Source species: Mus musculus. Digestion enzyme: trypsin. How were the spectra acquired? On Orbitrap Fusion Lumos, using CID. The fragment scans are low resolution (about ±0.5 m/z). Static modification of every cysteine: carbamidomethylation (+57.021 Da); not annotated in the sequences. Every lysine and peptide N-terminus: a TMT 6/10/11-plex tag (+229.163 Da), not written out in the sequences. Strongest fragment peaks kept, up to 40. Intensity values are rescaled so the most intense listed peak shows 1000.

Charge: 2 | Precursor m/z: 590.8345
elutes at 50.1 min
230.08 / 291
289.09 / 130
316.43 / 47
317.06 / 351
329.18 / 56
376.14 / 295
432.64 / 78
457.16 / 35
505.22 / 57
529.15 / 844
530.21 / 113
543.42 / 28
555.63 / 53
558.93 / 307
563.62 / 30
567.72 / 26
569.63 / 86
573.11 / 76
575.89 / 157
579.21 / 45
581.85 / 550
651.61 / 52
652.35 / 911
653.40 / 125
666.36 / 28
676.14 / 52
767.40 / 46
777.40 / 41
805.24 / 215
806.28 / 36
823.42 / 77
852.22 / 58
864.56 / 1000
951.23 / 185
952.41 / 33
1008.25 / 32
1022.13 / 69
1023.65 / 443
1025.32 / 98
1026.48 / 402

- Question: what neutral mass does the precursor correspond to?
  1179.654 Da, from (m/z − 1.00728) × 2.

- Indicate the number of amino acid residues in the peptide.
  9 residues in total.

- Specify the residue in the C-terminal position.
  Residue: arginine (R).

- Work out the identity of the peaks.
  529.15 y5 | 666.36 y6 | 767.40 y7 | 864.56 y8 | 432.64 y8^2+ | 317.06 b1 | 652.35 b4 | 289.09 a1 | 581.85 p-H2O^2+ | 530.21 y5 isotope | 653.40 b4 isotope

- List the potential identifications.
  {"SPTHPGTVR": "98%"}

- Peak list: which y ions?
  y5, y6, y7 and y8.

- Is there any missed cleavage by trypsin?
  No missed cleavages.

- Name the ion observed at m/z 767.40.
  The peak at m/z 767.40 belongs to y7, i.e. the last 7 residues (THPGTVR), charge 1+.

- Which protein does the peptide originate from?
  Kinesin-1 heavy chain (Kif5b, Q61768), residues 933 to 941.